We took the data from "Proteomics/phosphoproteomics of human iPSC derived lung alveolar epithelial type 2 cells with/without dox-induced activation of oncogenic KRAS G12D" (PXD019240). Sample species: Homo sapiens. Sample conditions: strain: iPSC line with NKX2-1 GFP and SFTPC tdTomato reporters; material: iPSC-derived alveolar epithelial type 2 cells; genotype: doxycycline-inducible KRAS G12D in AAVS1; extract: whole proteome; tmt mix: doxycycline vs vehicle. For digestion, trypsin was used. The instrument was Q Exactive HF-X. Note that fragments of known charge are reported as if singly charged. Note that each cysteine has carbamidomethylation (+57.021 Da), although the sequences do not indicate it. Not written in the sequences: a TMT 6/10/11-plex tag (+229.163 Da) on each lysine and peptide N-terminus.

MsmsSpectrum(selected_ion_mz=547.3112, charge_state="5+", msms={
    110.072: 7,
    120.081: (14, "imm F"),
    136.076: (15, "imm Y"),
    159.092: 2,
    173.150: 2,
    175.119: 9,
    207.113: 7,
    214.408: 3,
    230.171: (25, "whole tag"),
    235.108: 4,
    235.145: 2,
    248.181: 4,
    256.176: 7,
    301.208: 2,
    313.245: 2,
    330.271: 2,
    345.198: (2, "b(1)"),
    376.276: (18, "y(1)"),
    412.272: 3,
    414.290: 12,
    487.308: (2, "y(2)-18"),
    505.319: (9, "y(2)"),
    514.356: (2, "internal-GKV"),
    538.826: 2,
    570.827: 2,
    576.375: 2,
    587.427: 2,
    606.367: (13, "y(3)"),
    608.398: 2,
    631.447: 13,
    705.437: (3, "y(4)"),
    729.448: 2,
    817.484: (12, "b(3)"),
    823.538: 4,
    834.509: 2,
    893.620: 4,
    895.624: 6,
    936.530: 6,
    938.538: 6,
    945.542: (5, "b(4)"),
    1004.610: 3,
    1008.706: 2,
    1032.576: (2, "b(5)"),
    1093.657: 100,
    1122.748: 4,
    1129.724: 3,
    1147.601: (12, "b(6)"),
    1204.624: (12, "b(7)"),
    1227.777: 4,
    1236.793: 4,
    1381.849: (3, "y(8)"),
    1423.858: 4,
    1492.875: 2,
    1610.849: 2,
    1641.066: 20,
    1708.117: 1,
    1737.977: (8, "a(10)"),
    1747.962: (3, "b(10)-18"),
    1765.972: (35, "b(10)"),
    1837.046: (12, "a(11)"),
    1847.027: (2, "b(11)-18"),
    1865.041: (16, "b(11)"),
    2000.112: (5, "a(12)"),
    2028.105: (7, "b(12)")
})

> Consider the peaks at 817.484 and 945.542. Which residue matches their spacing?
Observed difference: 128.058. Matching residue: glutamine (Q). Residue mass: 128.059.

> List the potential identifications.
1. DKDQSDGFGKVYVTEK: confident

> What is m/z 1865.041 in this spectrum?
The annotation at m/z 1865.041 is b(11), which stands for the first 11 residues (DKDQSDGFGKV), charge 1+.